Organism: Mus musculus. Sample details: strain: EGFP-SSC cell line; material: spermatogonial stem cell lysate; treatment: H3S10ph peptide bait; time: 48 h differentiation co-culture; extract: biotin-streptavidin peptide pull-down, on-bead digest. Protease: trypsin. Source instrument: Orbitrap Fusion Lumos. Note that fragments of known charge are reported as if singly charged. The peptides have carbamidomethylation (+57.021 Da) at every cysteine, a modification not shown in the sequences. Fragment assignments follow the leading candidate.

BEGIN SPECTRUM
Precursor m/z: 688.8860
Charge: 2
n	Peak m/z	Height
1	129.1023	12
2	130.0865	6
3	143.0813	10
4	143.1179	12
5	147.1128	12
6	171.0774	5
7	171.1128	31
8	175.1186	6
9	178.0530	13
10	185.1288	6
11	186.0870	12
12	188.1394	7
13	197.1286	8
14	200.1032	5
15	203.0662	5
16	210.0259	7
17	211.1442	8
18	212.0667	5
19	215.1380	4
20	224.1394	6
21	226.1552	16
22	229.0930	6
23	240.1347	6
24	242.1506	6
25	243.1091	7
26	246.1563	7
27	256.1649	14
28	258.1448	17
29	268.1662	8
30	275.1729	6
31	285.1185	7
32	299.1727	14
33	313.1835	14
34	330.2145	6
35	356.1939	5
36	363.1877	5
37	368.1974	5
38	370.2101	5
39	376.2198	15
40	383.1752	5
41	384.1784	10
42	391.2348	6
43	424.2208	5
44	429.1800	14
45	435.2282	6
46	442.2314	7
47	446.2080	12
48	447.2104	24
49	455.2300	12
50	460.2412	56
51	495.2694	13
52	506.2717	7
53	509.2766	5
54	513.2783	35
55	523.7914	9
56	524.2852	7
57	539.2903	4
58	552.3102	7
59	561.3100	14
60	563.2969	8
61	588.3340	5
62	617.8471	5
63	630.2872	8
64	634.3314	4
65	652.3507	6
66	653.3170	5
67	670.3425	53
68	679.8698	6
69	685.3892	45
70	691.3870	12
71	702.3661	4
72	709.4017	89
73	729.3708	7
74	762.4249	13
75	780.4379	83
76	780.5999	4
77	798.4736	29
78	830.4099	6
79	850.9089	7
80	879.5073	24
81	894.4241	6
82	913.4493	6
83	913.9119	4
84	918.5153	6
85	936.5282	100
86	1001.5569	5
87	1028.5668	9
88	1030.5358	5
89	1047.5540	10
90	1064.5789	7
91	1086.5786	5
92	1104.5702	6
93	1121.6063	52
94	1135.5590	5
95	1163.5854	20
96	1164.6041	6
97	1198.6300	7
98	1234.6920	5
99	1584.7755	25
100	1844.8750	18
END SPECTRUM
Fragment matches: 147.1128 is y1; 275.1729 is y2; 376.2198 is y3; 513.2783 is y4; 709.4017 is y6; 780.4379 is y7; 879.5073 is y8; 936.5282 is y9; 1064.5789 is y10; 1121.6063 is y11; 561.3100 is y11(2+); 1234.6920 is y12; 617.8471 is y12(2+); 143.0813 is b2; 256.1649 is b3; 313.1835 is b4; 1001.5569 is b11; 129.1023 is y1-H2O; 130.0865 is y1-NH3; 258.1448 is y2-NH3; 495.2694 is y4-H2O; 691.3870 is y6-H2O; 762.4249 is y7-H2O; 918.5153 is y9-H2O; 1047.5540 is y10-NH3; 523.7914 is y10-H2O(2+); 524.2852 is y10-NH3(2+); 1104.5702 is y11-NH3; 552.3102 is y11-H2O(2+); 424.2208 is b5-NH3; 143.1179 is int(LG-CO); 171.1128 is int(LG); 185.1288 is int(AL); 186.0870 is int(GQ); 197.1286 is int(PV); 242.1506 is int(ALG); 243.1091 is int(GQG); 268.1662 is int(VAP); 299.1727 is int(LGQ); 356.1939 is int(LGQG); 370.2101 is int(ALGQ); 563.2969 is int(PVHTQ)
Peptide matches:
* AALGQGVAPVHTQK [almost certain]
Elemental formula: C60H101N19O18
Calculated mass: 1375.7572 Da
Precursor mass error: +0.2 ppm
Matched intensity: 55%
Backbone bonds with an ion: 11 of 13
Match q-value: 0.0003
Protein match: Treacle protein (Tcof1, O08784)
Organism: Mus musculus